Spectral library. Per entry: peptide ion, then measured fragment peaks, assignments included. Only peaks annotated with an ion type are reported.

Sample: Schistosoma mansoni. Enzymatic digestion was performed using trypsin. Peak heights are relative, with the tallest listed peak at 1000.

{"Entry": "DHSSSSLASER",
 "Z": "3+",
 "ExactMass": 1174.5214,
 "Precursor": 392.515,
 "msms": [[84.045, 95, "imm E-H2O"], [86.097, 1000, "imm L/I"], [102.056, 144, "imm E"], [110.072, 139, "imm H"], [112.087, 42, "imm R-NH3"], [158.092, 51, "y(1)-NH3+"], [175.119, 280, "y(1)+"], [225.098, 52, "a(2)+"], [253.093, 277, "b(2)+"], [304.162, 62, "y(2)+"], [322.115, 60, "b(3)-H2O+"], [340.126, 119, "b(3)+"], [409.146, 81, "b(4)-H2O+"], [427.157, 67, "b(4)+"], [444.222, 74, "y(4)-H2O+"], [462.231, 699, "y(4)+"], [496.179, 76, "b(5)-H2O+"], [575.315, 59, "y(5)+"], [583.211, 200, "b(6)-H2O+"], [601.222, 105, "b(6)+"], [696.293, 24, "b(7)-H2O+"]]}
Chance of being right: 0.99